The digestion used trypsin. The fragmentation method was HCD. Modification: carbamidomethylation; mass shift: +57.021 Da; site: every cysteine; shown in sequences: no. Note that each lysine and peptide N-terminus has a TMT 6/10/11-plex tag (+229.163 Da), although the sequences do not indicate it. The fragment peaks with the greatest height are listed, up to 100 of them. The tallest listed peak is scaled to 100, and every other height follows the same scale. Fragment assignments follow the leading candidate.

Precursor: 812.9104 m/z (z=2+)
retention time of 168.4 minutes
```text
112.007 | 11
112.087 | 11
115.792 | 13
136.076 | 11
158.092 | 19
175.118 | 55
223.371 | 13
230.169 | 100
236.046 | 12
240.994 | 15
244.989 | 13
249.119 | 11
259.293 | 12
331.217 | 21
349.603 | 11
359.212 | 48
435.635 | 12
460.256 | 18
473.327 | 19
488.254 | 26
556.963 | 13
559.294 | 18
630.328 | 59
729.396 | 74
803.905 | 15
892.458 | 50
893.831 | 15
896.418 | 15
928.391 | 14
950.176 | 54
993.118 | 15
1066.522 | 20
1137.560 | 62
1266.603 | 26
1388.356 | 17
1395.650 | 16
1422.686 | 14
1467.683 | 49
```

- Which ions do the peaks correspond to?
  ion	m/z
immonium R-NH3	112.087
immonium Y	136.076
y1-NH3	158.092
y1	175.118
tag ion	230.169
a1	331.217
b1	359.212
a2	460.256
b2	488.254
b3	559.294
b4	630.328
b5	729.396
prec-H2O 2+	803.905
b6	892.458
y8	896.418
y10	1066.522
y11	1137.560
y12	1266.603

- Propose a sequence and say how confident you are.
  EEAAVYTNANSAR (99%)

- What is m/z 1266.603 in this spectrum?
  The m/z 1266.603 peak is y12, meaning the last 12 residues (EAAVYTNANSAR), charge 1+.